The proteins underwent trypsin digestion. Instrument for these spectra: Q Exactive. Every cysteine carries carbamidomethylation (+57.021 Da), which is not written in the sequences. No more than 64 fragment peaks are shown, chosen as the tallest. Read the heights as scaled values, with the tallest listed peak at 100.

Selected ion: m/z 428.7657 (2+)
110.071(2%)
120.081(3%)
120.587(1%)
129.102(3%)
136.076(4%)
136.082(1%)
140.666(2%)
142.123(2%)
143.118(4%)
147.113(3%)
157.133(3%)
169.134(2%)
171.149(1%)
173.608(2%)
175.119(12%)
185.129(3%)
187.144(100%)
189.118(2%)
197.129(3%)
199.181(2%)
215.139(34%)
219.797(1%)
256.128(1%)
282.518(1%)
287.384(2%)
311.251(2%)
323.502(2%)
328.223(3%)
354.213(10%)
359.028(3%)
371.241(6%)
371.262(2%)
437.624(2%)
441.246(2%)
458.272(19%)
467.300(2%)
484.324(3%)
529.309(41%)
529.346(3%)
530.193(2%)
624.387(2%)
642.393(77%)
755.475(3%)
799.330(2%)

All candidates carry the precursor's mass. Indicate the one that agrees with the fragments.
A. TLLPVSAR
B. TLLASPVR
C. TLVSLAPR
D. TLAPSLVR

It's B: TLLASPVR.

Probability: 99%
Labelled peaks:
a2	187.144
y6	642.393
y5	529.309
b2	215.139
y4	458.272
y1	175.119
y3-17	354.213
y3	371.241
b3	328.223
b2-18	197.129
y7	755.475
internal LA	185.129
internal LA-28	157.133
y4-17	441.246
y6-18	624.387
internal ASP	256.128